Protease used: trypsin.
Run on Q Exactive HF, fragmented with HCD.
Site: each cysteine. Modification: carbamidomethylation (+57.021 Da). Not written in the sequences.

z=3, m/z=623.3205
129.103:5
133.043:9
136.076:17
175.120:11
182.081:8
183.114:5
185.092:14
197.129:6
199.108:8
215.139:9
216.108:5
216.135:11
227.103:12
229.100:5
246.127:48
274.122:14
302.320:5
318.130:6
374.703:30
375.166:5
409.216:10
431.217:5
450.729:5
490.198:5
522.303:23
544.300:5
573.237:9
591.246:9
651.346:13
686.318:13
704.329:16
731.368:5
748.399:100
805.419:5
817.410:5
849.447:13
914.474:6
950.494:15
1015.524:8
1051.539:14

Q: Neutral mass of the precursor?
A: Take the m/z, subtract 1.00728, multiply what remains by 3, and you get 1866.940 Da.

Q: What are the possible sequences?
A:
#1 CLTDTLLTTTPEIYAR, probability 0.99

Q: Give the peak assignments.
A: a1 (133.043) | imm. Y (136.076) | y1 (175.120) | internal LT-H2O (197.129) | internal TP (199.108) | internal LT (215.139) | internal PE (227.103) | a2 (246.127) | b2 (274.122) | internal TDT (318.130) | y6++ (374.703) | b3 (375.166) | y3 (409.216) | internal LTDT (431.217) | b4 (490.198) | y4 (522.303) | b5-H2O (573.237) | b5 (591.246) | y5 (651.346) | b6-H2O (686.318) | b6 (704.329) | y6-NH3 (731.368) | y6 (748.399) | b7 (817.410) | y7 (849.447) | y8 (950.494) | y9 (1051.539)

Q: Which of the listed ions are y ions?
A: y1, y3, y4, y5, y6, y7, y8 and y9.

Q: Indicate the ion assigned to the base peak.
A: That's y6 at m/z 748.399, in other words the last 6 residues (PEIYAR), charge 1+.